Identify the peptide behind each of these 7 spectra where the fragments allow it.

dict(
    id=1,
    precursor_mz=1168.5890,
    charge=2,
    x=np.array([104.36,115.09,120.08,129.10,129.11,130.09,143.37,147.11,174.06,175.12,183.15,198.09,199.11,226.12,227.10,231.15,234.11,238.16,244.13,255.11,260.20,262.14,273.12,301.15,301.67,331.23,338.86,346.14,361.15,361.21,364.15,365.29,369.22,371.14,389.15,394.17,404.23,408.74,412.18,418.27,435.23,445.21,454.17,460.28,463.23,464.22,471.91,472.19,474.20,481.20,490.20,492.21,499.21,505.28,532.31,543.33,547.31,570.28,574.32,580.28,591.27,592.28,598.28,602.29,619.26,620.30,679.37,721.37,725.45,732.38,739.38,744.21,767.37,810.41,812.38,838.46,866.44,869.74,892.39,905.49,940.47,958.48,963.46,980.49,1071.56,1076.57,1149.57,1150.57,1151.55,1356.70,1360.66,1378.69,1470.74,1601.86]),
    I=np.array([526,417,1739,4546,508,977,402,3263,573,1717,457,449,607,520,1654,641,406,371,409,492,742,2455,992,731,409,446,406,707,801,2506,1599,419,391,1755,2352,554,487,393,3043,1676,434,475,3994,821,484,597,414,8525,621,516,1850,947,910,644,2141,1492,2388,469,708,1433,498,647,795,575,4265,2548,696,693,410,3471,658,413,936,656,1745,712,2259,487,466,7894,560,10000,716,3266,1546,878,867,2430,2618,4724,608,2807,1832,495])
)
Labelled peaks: 147.11 (y1+ +K), 262.14 (y2+ +D), 361.21 (y3+ +V), 460.28 (y4+ +V), 547.31 (y5+ +S), 732.38 (y7+ +GQ), 958.48 (y9+ +PE), 1071.56 (y10+ +L), 1356.70 (y13+ +PST), 1470.74 (y14+ +N), 404.23 (b4+), 505.28 (b5+ +T), 620.30 (b6+ +D), 767.37 (b7+ +F), 866.44 (b8+ +V), 980.49 (b9+ +N), 1378.69 (b13+), 129.10 (y1-H2O+), 130.09 (y1-NH3+), 244.13 (y2-H2O+), 940.47 (y9-H2O+), 602.29 (b6-H2O+), 963.46 (b9-NH3+), 739.38 (a7+), 255.11 (int GQS-H2O), 273.12 (int GQS), 346.14 (int TDF-H2O), 364.15 (int TDF), 412.18 (int PEGQ), 499.21 (int PEGQS), 598.28 (int PEGQSV), 120.08 (F immonium)
Assignment: KFGATDFVNPSTLPEGQSVVDK
How sure: very strong
Formula: C104H162N26O35
Bond coverage: 14 of 21
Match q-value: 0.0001
Source protein: S-(hydroxymethyl)glutathione dehydrogenase (NCU06652, Q1K6M8)
Order not shown by the fragments: K1-A4, P10-T12, P14-E15, G16-Q17

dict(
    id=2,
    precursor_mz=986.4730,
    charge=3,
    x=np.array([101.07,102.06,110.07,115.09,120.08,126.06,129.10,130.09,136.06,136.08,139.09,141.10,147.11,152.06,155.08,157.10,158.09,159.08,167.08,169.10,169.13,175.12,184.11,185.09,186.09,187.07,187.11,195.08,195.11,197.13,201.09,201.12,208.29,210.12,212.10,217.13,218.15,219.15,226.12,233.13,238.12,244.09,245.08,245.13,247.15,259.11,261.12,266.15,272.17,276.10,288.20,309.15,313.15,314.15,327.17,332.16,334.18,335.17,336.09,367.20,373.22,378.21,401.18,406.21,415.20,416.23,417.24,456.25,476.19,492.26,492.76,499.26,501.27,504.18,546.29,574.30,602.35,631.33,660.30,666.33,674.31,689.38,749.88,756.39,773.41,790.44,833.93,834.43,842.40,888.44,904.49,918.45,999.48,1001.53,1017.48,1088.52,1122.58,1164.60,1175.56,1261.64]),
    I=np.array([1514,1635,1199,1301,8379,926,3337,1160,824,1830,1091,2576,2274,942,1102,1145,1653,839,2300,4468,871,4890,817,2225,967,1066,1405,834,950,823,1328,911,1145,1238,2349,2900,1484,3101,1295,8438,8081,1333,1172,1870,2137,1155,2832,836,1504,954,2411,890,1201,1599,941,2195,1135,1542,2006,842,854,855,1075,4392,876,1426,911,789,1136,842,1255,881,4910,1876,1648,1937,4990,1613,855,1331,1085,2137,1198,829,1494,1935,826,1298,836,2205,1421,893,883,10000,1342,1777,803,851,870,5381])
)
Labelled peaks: 147.11 (y1+ +K), 218.15 (y2+ +A), 602.35 (y6+), 689.38 (y7+ +S), 790.44 (y8+ +T), 904.49 (y9+ +N), 1001.53 (y10+ +P), 501.27 (y10++), 1164.60 (y11+ +Y), 1261.64 (y12+ +P), 631.33 (y12++), 918.45 (y18++), 1017.48 (y20++ +TP), 247.15 (b2+ +FV), 334.18 (b3+ +S), 129.10 (y1-H2O+), 130.09 (y1-NH3+), 201.12 (y2-NH3+), 773.41 (y8-NH3+), 492.26 (y10-H2O++), 492.76 (y10-NH3++), 749.88 (y15-H3PO4++), 833.93 (y17-H3PO4++), 1175.56 (b12-H2O+), 219.15 (a2+), 266.15 (int PAP), 313.15 (int PNT), 314.15 (int SPF-H2O), 327.17 (int GTPA), 332.16 (int SPF), 336.09 (int PAS[Phospho]), 456.25 (int PSSLA), 504.18 (int PAPAS[Phospho]), 660.30 (int PYPNTS), 120.08 (F immonium), 136.08 (Y immonium), 834.43 (y17-H3PO4++ iso1)
Assignment: FVSPFSTTGTPAPAS[Phospho]PAPYPNTSPSSLAK
How sure: strong
Formula: C131H198N31O45P
Bond coverage: 13 of 28
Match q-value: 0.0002
Source protein: histidine kinase (NCU01823, Q7RWB9)
Order not shown by the fragments: F1-V2, P4-G9, T10-P11, A12-A17, P24-L27

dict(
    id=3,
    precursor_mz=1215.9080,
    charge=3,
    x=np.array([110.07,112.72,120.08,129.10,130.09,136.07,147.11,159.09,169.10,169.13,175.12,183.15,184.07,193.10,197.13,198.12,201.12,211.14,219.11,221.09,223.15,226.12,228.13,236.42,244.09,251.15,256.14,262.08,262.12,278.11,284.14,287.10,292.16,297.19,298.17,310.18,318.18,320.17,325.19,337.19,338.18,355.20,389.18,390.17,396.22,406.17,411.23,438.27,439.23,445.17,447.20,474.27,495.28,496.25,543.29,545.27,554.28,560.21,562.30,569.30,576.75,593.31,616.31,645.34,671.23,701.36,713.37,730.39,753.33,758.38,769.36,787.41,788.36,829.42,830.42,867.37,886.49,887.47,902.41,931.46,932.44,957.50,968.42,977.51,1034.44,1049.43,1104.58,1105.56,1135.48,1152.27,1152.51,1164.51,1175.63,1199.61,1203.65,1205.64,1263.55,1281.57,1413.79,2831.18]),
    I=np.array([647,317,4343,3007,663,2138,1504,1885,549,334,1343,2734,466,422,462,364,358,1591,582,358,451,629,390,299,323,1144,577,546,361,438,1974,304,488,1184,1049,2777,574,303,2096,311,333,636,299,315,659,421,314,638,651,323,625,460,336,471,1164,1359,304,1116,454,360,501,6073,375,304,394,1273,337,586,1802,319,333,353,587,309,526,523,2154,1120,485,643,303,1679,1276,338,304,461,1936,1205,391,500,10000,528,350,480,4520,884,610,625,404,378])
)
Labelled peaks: 147.11 (y1+ +K), 310.18 (y2+ +Y), 496.25 (y3+ +W), 593.31 (y4+ +P), 753.33 (y5+ +C[Carbamidomethyl]), 867.37 (y6+ +N), 968.42 (y7+ +T), 1152.51 (y9+ +PS), 576.75 (y9++), 1281.57 (y10+ +E), 562.30 (b5+), 730.39 (b7+ +PA), 787.41 (b8+ +G), 886.49 (b9+ +V), 957.50 (b10+ +A), 1104.58 (b11+ +F), 1203.65 (b12+ +V), 1413.79 (b14+ +PI), 129.10 (y1-H2O+), 130.09 (y1-NH3+), 292.16 (y2-H2O+), 1135.48 (y9-NH3+), 1263.55 (y10-H2O+), 1164.51 (y20-H2O++), 211.14 (b2-NH3+), 545.27 (b5-NH3+), 169.10 (int PA), 169.13 (int VP-CO), 193.10 (int GY-CO), 197.13 (int VP), 201.12 (int IS), 219.11 (int AF), 221.09 (int GY), 226.12 (int PAG), 228.13 (int AGV), 256.14 (int PW-CO), 262.08 (int NM[Oxidation]), 262.12 (int FN), 278.11 (int YN), 284.14 (int PW), 298.17 (int PIS), 318.18 (int VAF), 325.19 (int PAGV), 355.20 (int PISG), 396.22 (int PAGVA), 447.20 (int PWY), 543.29 (int PAGVAF), 616.31 (int PISGFN), 120.08 (F immonium), 136.07 (Y immonium), 159.09 (W immonium)
Assignment: KVGYNPAGVAFVPISGFNGDNM[Oxidation]LEPSTNC[Carbamidomethyl]PWYK
How sure: very strong
Formula: C165H241N41O49S2
Bond coverage: 17 of 32
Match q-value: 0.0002
Source protein: Elongation factor 1-alpha (tef-1, Q01372)
Order not shown by the fragments: K1-N5, P6-A7, P13-I14, S15-L23, P25-S26

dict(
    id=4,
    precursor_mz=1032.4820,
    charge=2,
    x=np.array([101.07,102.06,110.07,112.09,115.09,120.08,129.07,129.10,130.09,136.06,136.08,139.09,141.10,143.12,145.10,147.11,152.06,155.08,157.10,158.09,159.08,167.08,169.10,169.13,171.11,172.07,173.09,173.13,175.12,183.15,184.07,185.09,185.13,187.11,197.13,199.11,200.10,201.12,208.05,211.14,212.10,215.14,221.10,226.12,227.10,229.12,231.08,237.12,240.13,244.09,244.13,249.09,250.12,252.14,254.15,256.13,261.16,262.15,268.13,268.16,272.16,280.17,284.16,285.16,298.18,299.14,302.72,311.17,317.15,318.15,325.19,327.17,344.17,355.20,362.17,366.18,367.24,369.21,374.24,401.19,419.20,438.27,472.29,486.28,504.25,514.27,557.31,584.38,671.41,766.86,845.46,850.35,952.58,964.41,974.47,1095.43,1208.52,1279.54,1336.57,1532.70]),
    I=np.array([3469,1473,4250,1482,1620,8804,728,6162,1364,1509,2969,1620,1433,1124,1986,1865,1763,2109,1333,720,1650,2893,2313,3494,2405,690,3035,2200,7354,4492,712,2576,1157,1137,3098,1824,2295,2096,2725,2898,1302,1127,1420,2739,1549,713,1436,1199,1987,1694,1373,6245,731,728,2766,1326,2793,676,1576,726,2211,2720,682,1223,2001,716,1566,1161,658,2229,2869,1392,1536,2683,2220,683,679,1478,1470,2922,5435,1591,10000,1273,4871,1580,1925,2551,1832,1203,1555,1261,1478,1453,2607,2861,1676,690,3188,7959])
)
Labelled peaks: 175.12 (y1+ +R), 504.25 (y5+), 850.35 (y8+ +C[Carbamidomethyl]AD), 964.41 (y9+ +N), 1095.43 (y10+ +M), 1208.52 (y11+ +I), 1279.54 (y12+ +A), 1336.57 (y13+ +G), 1532.70 (y15+ +PV), 766.86 (y15++), 249.09 (b2+ +M[Oxidation]T), 362.17 (b3+ +L), 419.20 (b4+ +G), 158.09 (y1-NH3+), 185.09 (b2-CH4SO+), 231.08 (b2-H2O+), 298.18 (b3-CH4SO+), 344.17 (b3-H2O+), 355.20 (b4-CH4SO+), 401.19 (b4-H2O+), 514.27 (b5-H2O+), 221.10 (a2+), 254.15 (int PVG), 272.16 (int TLG), 325.19 (int PVGA), 438.27 (int PVGAI), 112.09 (R-NH3 immonium)
Assignment: M[Oxidation]TLGLPVGAIMNC[Carbamidomethyl]ADNSGAR
How sure: strong
Formula: C83H142N26O29S3
Bond coverage: 12 of 19
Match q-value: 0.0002
Source protein: 60S ribosomal protein L23 (NCU02905, Q7SHJ9)
Order not shown by the fragments: M1-T2, P6-V7, C13-D15, N16-A19

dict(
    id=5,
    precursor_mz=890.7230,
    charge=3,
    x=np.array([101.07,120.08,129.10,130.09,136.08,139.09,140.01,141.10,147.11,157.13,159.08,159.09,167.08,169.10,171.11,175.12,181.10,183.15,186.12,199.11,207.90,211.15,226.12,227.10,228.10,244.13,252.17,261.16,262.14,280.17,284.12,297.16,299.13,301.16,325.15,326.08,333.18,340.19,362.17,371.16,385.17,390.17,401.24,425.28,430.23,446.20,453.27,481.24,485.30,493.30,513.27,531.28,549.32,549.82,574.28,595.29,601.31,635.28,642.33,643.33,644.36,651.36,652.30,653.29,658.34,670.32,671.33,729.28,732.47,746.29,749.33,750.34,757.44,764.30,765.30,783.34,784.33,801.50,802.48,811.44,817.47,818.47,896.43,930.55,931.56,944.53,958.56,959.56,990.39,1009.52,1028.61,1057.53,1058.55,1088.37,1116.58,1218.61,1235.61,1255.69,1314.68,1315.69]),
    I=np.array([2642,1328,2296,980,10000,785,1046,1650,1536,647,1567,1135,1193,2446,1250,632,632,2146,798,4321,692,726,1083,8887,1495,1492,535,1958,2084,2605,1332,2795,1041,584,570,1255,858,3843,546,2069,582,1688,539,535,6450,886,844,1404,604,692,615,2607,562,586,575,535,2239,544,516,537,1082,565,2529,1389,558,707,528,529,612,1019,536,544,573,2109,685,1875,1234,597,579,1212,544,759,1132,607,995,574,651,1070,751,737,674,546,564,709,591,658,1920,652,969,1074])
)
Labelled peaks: 147.11 (y1+ +K), 261.16 (y2+ +N), 481.24 (y4+ +GY), 595.29 (y5+ +N), 652.30 (y6+ +G), 783.34 (y7+ +M), 896.43 (y8+ +L), 1009.52 (y9+ +L), 1235.61 (y11+ +PE), 1088.37 (b9+), 129.10 (y1-H2O+), 130.09 (y1-NH3+), 244.13 (y2-NH3+), 635.28 (y6-NH3+), 299.13 (b3-H2O+), 446.20 (b4-H2O+), 764.30 (b7-H3PO4+), 990.39 (b9-H3PO4+), 340.19 (int PEL), 390.17 (int PEY), 453.27 (int PELL), 574.28 (int PEYLA), 120.08 (F immonium), 136.08 (Y immonium)
Assignment: TNTFC[Carbamidomethyl]GT[Phospho]PEYLAPELLMGNGYNK
How sure: weak
Close rivals: T[Phospho]NTFC[Carbamidomethyl]GTPEYLAPELLMGNGYNK (very weak); TNTFC[Carbamidomethyl]GTPEY[Phospho]LAPELLMGNGYNK (very weak); TNT[Phospho]FC[Carbamidomethyl]GTPEYLAPELLMGNGYNK (very weak)
The site of the modification is ambiguous.
Source protein: non-specific serine/threonine protein kinase (stk-50, Q7RVX6)

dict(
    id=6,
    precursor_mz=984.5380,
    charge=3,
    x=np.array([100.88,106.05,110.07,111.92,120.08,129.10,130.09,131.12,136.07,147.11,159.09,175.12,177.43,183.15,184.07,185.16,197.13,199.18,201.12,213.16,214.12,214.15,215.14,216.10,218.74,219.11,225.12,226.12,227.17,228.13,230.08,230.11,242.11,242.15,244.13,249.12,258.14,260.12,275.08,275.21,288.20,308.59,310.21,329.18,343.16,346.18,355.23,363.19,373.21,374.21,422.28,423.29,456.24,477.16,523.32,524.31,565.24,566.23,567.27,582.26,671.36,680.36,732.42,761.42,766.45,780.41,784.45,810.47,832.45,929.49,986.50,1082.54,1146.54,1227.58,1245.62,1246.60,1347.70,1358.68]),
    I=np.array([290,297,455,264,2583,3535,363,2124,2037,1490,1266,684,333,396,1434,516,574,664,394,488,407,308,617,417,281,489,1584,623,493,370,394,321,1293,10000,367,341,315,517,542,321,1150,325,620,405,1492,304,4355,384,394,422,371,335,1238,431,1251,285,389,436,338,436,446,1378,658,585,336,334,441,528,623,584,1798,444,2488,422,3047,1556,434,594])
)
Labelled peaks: 147.11 (y1+ +K), 275.21 (y2+ +K), 422.28 (y3+ +F), 523.32 (y4+ +T), 929.49 (y8+), 986.50 (y9+ +G), 1146.54 (y10+ +C[Carbamidomethyl]), 1245.62 (y11+ +V), 1358.68 (y12+ +I), 242.15 (b2+ +IQ), 355.23 (b3+ +L), 810.47 (b7+), 129.10 (y1-H2O+), 130.09 (y1-NH3+), 456.24 (y8-H2O++), 1227.58 (y11-H2O+), 225.12 (b2-NH3+), 680.36 (b6-NH3+), 732.42 (b13-NH3++), 214.15 (a2+), 185.16 (int IV-CO), 197.13 (int TL-H2O), 199.18 (int LI-CO), 213.16 (int IV), 214.12 (int VN), 215.14 (int TL), 216.10 (int NT), 219.11 (int AF), 227.17 (int LI), 228.13 (int NL), 230.08 (int DN), 244.13 (int DK), 275.08 (int C[Carbamidomethyl]GG), 329.18 (int NTL), 343.16 (int IDN), 120.08 (F immonium)
Assignment: IQLIDNLLDKVNTLIVC[Carbamidomethyl]GGMAFTFKK
How sure: strong
Formula: C134H223N33O37S2
Bond coverage: 12 of 25
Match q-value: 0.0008
Source protein: Phosphoglycerate kinase (pgk-1, P38667)
Order not shown by the fragments: I1-Q2, I4-L7, L8-L14, G19-F22

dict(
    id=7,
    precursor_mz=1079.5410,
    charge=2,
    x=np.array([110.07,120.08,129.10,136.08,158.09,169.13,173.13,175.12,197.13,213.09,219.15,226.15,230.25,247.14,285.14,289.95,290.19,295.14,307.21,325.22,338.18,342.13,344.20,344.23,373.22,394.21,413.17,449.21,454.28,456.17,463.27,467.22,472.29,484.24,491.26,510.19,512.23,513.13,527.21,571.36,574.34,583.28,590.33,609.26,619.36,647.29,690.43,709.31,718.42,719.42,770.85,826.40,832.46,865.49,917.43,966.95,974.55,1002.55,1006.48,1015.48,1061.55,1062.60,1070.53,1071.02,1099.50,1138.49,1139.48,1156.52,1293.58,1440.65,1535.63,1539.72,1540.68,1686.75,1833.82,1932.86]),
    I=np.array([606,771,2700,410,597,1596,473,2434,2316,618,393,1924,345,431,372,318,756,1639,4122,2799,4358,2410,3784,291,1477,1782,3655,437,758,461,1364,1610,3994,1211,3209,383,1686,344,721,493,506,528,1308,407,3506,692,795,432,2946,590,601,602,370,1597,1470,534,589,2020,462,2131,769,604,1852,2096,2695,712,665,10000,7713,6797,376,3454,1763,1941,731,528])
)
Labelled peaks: 175.12 (y1+ +R), 338.18 (y2+ +Y), 467.22 (y3+ +E), 1099.50 (y10+), 1156.52 (y11+ +G), 1293.58 (y12+ +H), 647.29 (y12++), 1440.65 (y13+ +F), 1539.72 (y14+ +V), 1833.82 (y16+ +FF), 917.43 (y16++), 966.95 (y17++ +V), 1015.48 (y18++ +P), 226.15 (b2+ +KP), 325.22 (b3+ +V), 472.29 (b4+ +F), 619.36 (b5+ +F), 718.42 (b6+ +V), 865.49 (b7+ +F), 1002.55 (b8+ +H), 158.09 (y1-NH3+), 449.21 (y3-H2O+), 1138.49 (y11-H2O+), 1139.48 (y11-NH3+), 1006.48 (y18-H2O++), 307.21 (b3-H2O+), 454.28 (b4-H2O+), 690.43 (a6+), 1070.53 (p-H2O++), 1071.02 (p-NH3++), 169.13 (int PV-CO), 197.13 (int PV), 219.15 (int VF-CO), 247.14 (int VF), 285.14 (int FH), 295.14 (int FF), 344.20 (int PVF), 394.21 (int VFF), 491.26 (int PVFF), 590.33 (int PVFFV), 110.07 (H immonium), 120.08 (F immonium), 136.08 (Y immonium)
Assignment: KPVFFVFHGGSGSSKEEYR
How sure: very strong
Formula: C100H144N26O28
Bond coverage: 12 of 18
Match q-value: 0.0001
Source protein: Fructose-bisphosphate aldolase (fba, P53444)
Order not shown by the fragments: G10-E16

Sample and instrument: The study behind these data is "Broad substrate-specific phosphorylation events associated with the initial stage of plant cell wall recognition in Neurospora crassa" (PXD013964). Biological source: Neurospora crassa. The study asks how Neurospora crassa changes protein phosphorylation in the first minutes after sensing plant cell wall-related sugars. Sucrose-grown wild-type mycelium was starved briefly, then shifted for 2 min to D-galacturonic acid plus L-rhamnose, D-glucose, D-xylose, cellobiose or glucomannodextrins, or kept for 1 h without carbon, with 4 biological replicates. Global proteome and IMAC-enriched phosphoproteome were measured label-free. The protease used was trypsin. Spectra were acquired on Q Exactive.